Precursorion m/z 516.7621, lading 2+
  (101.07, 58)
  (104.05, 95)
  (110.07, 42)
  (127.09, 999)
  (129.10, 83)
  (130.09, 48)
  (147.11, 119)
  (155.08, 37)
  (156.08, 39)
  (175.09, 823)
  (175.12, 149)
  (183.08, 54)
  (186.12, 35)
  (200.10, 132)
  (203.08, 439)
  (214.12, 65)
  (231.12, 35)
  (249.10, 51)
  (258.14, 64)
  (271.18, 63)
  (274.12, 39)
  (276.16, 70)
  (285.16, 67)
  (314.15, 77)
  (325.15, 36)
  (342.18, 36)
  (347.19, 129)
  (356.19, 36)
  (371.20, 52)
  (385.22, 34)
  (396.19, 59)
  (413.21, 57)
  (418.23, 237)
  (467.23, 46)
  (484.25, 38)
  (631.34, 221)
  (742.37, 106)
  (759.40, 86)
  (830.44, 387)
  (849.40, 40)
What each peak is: 175.09 a2, 203.08 b2, 830.44 y8, 418.23 y4, 631.34 y6, 200.10 internal AQ, 347.19 y3, 147.11 y1, 742.37 y7-NH3, 104.05 imm. M, 759.40 y7, 129.10 y1-H2O, 314.15 internal AQN, 276.16 y2, 285.16 internal NVA, 214.12 internal NV, 258.14 y2-H2O, 101.07 imm. Q, 413.21 internal AQNV, 371.20 y7-H2O++, 130.09 y1-NH3, 274.12 b3, 356.19 internal NVAA, 342.18 internal QNV, 186.12 internal NV-CO
Best match: AMAQNVAAEK
Confidence: almost certain
Other contenders: none
Modified residues: none
Formula: C42H73N13O15S
Precursor error: +2.6 ppm
Backbone bonds with an ion: 7 of 9
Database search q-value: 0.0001
Protein: Outer dynein arm protein 1 (ODA1, A8JF70)
Measured neutral mass: 1031.510 Da
Order not fixed by the main ion series: A1-M2, N5-V6

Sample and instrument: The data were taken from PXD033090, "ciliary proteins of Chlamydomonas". This sample is of Chlamydomonas reinhardtii origin. Sample details: strain: 21gr (CC-1690, mt+); genotype: wild type; material: cilia. The protein sample was treated with trypsin for digestion. The mass spectrometer used was Q Exactive HF, with HCD as the fragmentation method.